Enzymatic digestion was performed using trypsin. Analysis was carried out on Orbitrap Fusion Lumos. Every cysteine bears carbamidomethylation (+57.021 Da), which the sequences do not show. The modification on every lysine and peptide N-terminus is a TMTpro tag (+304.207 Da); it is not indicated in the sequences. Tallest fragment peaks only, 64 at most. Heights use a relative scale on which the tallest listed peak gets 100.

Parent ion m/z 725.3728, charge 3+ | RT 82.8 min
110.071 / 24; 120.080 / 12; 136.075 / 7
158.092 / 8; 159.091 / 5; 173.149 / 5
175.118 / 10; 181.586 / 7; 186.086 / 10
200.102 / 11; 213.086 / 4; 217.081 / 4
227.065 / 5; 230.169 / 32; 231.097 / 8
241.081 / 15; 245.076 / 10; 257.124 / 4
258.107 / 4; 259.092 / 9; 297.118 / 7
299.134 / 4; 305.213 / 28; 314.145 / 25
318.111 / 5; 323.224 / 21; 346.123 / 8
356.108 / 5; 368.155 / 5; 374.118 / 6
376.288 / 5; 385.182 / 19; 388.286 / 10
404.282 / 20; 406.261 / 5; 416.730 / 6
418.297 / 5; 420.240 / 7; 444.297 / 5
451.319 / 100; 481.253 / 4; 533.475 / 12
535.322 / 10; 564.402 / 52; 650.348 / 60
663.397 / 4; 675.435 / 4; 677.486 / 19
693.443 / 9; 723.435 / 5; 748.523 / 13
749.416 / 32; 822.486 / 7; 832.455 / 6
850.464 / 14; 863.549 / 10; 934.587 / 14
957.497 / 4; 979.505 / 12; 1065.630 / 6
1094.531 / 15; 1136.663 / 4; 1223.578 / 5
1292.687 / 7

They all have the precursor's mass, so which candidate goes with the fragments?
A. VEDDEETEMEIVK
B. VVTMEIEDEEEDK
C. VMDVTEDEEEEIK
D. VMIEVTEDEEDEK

Best fit: C

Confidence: 99%
Marked peaks:
* 451.319 = y1
* 650.348 = b3
* 564.402 = y2
* 749.416 = b4
* 305.213 = whole tag
* 404.282 = b1
* 1094.531 = b7
* 241.081 = int. EE-H2O
* 850.464 = b5
* 979.505 = b6
* 535.322 = b2
* 245.076 = int. ED
* 259.092 = int. EE
* 693.443 = y3
* 231.097 = int. TE
* 346.123 = int. TED
* 822.486 = y4
* 832.455 = b5-H2O
* 374.118 = int. EDE
* 1223.578 = b8
* 376.288 = a1
* 227.065 = int. ED-H2O
* 356.108 = int. EDE-H2O
* 217.081 = int. ED-CO
* 675.435 = y3-H2O
* 213.086 = int. TE-H2O